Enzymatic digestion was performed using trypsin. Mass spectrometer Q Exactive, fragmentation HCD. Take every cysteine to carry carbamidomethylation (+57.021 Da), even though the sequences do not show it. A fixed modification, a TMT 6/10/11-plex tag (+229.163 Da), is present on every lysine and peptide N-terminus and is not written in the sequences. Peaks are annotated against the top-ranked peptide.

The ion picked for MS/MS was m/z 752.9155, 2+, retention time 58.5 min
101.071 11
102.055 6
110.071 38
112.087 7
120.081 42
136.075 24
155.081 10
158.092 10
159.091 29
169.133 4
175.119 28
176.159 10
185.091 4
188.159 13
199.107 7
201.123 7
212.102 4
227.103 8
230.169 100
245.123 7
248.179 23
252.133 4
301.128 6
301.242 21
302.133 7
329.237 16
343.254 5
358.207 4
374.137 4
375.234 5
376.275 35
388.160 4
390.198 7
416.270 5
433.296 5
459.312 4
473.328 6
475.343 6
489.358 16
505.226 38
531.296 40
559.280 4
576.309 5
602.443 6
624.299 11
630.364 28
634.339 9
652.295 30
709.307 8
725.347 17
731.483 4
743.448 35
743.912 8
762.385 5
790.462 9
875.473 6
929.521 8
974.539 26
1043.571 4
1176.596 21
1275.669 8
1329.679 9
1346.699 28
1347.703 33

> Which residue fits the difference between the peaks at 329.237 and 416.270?
They sit 87.033 apart, and that matches serine (S) (residue mass 87.032).

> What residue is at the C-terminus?
The residue is arginine (R).

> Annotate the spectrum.
m/z 175.119: y1+ +R
m/z 375.234: y3+ +LS
m/z 576.309: y5+ +NS
m/z 762.385: y6+ +W
m/z 875.473: y7+ +I
m/z 974.539: y8+ +V
m/z 1176.596: y10+ +SD
m/z 329.237: b1+ +V
m/z 416.270: b2+ +S
m/z 531.296: b3+ +D
m/z 630.364: b4+ +V
m/z 743.448: b5+ +I
m/z 929.521: b6+ +W
m/z 1043.571: b7+ +N
m/z 158.092: y1-NH3+
m/z 245.123: y2-NH3+
m/z 358.207: y3-NH3+
m/z 559.280: y5-NH3+
m/z 301.242: a1+
m/z 743.912: prec-H2O++
m/z 302.133: int SDV
m/z 388.160: int WNS
m/z 112.087: immonium R-NH3
m/z 159.091: immonium W
m/z 230.169: tag ion

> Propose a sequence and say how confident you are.
VSDVIWNSLSR
How sure: 0.90

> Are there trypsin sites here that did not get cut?
There are none.

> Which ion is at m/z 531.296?
m/z 531.296 is assigned as b3+, that is, the first 3 residues (VSD), charge 1+.

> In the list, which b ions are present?
b1, b2, b3, b4, b5, b6 and b7.